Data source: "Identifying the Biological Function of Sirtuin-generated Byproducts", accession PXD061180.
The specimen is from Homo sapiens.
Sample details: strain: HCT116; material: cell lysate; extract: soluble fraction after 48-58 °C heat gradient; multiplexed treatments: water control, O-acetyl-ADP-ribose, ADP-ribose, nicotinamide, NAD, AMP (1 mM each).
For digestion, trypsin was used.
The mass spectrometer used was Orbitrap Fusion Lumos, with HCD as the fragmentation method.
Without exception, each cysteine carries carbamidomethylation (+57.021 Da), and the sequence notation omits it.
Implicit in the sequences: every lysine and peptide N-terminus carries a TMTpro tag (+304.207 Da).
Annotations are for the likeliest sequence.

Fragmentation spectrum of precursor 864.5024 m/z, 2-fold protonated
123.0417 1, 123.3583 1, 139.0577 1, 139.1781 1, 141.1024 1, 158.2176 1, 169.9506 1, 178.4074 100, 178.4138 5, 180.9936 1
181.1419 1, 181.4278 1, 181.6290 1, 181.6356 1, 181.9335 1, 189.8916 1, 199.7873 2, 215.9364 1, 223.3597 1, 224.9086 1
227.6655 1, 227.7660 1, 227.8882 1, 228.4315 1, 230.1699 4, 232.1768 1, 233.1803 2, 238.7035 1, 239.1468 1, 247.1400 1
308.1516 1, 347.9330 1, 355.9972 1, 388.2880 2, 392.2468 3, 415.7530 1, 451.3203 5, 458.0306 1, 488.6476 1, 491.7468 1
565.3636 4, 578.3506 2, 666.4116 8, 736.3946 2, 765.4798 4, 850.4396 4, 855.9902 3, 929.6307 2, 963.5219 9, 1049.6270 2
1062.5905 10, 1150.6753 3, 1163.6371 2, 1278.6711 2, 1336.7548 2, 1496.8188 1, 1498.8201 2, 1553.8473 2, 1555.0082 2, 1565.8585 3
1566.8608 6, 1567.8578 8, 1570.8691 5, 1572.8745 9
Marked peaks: 451.3203 y1 +K, 565.3636 y2 +N, 666.4116 y3 +T, 765.4798 y4 +V, 1049.6270 y7 +GNL, 1150.6753 y8 +T, 1336.7548 y9 +W, 392.2468 b1 +S, 736.3946 b4 +WTG, 850.4396 b5 +N, 963.5219 b6 +L, 1062.5905 b7 +V, 1163.6371 b8 +T, 855.9902 p-NH3²⁺
Sequence: SWTGNLVTNK
Estimated probability: 99%
Modifications: only the fixed ones
Formula: C65[13C]14H128N16[15N]4O22
Monoisotopic mass: 1726.9863 Da
Precursor mass error: +2.3 ppm
Matched intensity: 24%
Bond coverage: 9 of 9
Protein match: Leukotriene A-4 hydrolase (LTA4H, P09960)
Organism: Homo sapiens
Precursor neutral mass: 1726.990 Da
Specificity: one end was not made by the enzyme
Order not shown by the fragments: none